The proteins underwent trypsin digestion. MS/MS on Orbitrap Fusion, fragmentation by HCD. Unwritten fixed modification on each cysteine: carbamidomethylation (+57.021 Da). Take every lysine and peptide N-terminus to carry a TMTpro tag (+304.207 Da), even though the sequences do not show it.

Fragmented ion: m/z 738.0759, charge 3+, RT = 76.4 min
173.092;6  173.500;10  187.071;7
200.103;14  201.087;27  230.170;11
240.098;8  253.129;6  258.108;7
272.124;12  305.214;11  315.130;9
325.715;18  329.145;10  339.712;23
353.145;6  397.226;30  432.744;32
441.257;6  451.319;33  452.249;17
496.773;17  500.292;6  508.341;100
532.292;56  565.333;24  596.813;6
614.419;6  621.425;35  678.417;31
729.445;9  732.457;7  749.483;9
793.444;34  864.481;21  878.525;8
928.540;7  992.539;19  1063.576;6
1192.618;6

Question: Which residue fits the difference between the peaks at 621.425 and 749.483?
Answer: Gap: 128.058 | Match: glutamine (Q) | Residue mass: 128.059

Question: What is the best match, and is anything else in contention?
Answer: M(ox)LIDAQAEAAEQLGK
Estimated probability: 99%

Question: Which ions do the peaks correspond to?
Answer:
* 451.32 = y1
* 508.34 = y2
* 621.43 = y3
* 749.48 = y4
* 878.53 = y5
* 452.25 = b1
* 565.33 = b2
* 678.42 = b3
* 793.44 = b4
* 864.48 = b5
* 992.54 = b6
* 1063.58 = b7
* 1192.62 = b8
* 732.46 = y4-NH3
* 614.42 = b3-CH4SO
* 729.45 = b4-CH4SO
* 928.54 = b6-CH4SO
* 173.09 = int. AE-CO
* 187.07 = int. DA
* 200.10 = int. AQ
* 201.09 = int. AE
* 240.10 = int. EQ-H2O
* 258.11 = int. EQ
* 272.12 = int. AEA
* 315.13 = int. DAQ
* 329.15 = int. QAE
* 305.21 = cleaved tag